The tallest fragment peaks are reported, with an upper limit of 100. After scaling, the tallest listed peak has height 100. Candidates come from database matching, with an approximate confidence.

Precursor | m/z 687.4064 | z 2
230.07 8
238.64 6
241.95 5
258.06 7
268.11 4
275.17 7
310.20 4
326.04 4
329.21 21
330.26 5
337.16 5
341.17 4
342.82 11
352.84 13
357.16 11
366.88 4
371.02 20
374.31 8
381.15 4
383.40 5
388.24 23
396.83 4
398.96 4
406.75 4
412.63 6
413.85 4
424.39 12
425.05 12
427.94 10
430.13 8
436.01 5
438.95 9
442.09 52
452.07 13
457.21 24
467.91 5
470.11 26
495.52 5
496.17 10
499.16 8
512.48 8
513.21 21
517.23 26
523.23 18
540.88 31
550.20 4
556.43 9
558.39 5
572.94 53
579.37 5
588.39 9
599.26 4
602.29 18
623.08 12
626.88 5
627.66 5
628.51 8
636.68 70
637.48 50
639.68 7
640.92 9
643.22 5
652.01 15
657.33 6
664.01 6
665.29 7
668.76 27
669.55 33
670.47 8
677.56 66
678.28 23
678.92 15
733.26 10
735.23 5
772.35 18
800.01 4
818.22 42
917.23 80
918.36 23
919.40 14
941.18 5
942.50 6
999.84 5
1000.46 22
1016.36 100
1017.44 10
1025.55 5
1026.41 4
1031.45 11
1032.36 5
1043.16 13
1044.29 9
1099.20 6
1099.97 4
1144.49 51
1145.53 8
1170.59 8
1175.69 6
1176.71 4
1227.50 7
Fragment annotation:
275.17	y3
374.31	y4
602.29	y6
818.22	y8
917.23	y9
1016.36	y10
1144.49	y11
572.94	y11 2+
636.68	y12 2+
230.07	b2
457.21	b4
556.43	b5
657.33	b6
329.21	b6 2+
772.35	b7
1000.46	b9
1170.59	b11
1227.50	b12
258.06	y3-NH3
357.16	y4-NH3
341.17	b3-NH3
678.28	parent-H2O 2+
918.36	y9 isotope
1017.44	y10 isotope
1145.53	y11 isotope
Candidate sequences:
1. TKKVVTDLDVAGK (99%)
Elemental formula: C60H108N16O20; Monoisotopic mass: 1372.7926 Da; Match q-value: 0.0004; Source protein: Phosphoglycerate kinase (pgk, A0A2T5IN96); Location: 2-14; Order not fixed by the main ion series: L8-D9

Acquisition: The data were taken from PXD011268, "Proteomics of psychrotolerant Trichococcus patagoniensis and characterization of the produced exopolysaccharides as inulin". The origin of the sample is Trichococcus patagoniensis. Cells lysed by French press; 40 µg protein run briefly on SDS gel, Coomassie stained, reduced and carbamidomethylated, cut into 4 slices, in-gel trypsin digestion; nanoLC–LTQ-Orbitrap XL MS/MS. Conditions of this sample: strain: DSM 18806T; material: cells; treatment: growth at 0 °C; extract: French press lysate, in-gel tryptic digest; fraction: gel slice c. Protease: trypsin. Fragmentation type: CID. Fragments were measured at unit resolution, so match them within 0.5 m/z.